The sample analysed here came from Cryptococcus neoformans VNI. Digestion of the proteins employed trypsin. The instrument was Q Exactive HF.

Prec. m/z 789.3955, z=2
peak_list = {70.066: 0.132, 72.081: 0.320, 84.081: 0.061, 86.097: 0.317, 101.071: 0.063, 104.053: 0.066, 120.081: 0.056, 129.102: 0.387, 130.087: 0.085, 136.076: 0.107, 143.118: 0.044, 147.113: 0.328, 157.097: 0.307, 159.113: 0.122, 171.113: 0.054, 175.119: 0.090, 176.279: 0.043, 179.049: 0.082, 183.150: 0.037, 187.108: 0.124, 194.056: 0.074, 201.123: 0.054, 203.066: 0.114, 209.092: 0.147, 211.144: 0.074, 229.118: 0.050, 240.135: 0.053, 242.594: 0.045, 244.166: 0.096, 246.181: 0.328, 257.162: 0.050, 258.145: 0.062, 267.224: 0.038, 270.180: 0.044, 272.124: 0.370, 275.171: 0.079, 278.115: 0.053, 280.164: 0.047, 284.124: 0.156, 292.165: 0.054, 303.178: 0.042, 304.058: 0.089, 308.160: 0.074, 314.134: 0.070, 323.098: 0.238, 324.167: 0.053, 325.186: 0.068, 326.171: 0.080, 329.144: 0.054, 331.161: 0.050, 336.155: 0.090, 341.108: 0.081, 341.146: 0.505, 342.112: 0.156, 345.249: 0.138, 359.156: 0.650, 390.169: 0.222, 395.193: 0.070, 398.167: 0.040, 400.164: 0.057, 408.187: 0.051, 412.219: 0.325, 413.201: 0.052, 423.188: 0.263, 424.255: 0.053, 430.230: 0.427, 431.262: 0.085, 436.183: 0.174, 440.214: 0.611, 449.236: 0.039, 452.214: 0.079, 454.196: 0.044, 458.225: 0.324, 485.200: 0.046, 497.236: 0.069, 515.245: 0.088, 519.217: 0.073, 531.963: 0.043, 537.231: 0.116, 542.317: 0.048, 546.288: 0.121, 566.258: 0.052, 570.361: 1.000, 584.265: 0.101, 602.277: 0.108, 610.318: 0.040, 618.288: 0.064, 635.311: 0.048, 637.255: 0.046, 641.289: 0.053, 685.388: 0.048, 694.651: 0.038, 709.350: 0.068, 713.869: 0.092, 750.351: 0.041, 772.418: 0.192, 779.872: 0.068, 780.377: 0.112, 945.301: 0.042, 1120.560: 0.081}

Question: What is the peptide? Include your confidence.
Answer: {"GVDSVGSGFSDPGAVVK": "99%"}

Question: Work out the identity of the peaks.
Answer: 70.066 P immonium; 72.081 V immonium; 84.081 K-NH3 immonium; 120.081 F immonium; 129.102 a2; 130.087 y1-NH3; 143.118 AV-CO internal; 147.113 y1; 157.097 b2; 159.113 SV-CO internal; 171.113 AV internal; 187.108 SV internal; 203.066 DS internal; 246.181 y2; 270.180 AVV internal; 272.124 b3; 325.186 PGAV internal; 331.161 a4; 341.146 b4-H2O; 345.249 y3; 359.156 b4; 424.255 PGAVV internal; 430.230 a5; 440.214 b5-H2O; 458.225 b5; 497.236 b6-H2O; 515.245 b6; 570.361 y6; 584.265 b7-H2O; 602.277 b7; 610.318 y13^2; 641.289 b8-H2O; 685.388 y7; 772.418 y8; 1120.560 y12

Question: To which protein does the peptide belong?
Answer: Hydroxyethylthiazole kinase (CNAG_04230, J9VR92), residues 388 to 404.

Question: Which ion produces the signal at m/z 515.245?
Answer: m/z 515.245 = b6; the first 6 residues (GVDSVG), charge 1+.

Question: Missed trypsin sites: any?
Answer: It has none.